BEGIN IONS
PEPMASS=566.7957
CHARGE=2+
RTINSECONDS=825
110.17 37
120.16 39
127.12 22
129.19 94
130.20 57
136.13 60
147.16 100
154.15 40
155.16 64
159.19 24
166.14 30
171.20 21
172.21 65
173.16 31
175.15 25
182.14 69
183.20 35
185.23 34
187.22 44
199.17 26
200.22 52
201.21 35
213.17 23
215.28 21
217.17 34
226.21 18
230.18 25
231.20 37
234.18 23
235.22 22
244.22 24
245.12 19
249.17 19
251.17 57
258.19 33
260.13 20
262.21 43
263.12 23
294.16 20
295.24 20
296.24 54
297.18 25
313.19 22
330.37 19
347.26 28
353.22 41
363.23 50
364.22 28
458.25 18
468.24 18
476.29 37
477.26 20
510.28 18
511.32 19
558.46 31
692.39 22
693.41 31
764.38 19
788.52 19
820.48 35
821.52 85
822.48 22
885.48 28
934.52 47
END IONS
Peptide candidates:
  QALGASELTDK - 0.99
Mods: none
Bond coverage: 7 of 10
Species: Apis mellifera
Residues the ladder does not order: Q1-A2, G4-A5, S6-E7
Ions assigned:
- y(1)-H2O, 129.19
- y(1), 147.16
- a(2), 172.21
- b(2)-H2O, 182.14
- b(2), 200.22
- y(2)-H2O, 244.22
- y(2), 262.21
- b(3)-H2O, 295.24
- b(3)-NH3, 296.24
- b(3), 313.19
- b(4)-NH3, 353.22
- y(3), 363.23
- y(4)-H2O or y(9)-H2O++, 458.25
- y(4), 476.29
- b(6)-H2O, 510.28
- b(6)-NH3, 511.32
- y(6), 692.39
- y(8), 820.48

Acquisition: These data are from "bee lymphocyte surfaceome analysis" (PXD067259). The sample was prepared from Apis mellifera. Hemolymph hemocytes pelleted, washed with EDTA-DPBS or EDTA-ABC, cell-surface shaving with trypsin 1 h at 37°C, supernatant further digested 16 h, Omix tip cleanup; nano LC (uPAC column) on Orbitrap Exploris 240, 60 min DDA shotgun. Recorded for this sample: material: hemocytes; extract: cell-surface tryptic shaving peptides. Proteolysis: trypsin. Instrument = Orbitrap Exploris 240; fragmentation = HCD. Low-resolution MS/MS; allow 0.5 m/z on fragment masses.